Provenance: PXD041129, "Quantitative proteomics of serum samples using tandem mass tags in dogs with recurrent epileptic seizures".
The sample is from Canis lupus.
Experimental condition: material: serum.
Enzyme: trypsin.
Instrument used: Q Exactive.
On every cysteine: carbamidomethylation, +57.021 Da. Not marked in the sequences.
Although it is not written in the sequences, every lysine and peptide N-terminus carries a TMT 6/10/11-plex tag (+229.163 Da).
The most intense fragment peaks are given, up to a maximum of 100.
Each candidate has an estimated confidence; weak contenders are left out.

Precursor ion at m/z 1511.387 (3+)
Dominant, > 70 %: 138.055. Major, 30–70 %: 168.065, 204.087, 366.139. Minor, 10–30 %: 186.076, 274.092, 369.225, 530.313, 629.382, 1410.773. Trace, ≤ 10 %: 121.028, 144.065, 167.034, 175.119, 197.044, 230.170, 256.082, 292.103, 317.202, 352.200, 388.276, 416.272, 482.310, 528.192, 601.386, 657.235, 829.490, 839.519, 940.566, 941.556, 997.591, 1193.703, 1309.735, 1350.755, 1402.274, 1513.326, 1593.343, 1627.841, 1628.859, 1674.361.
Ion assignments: no ion series assigned
Candidates: no reliable match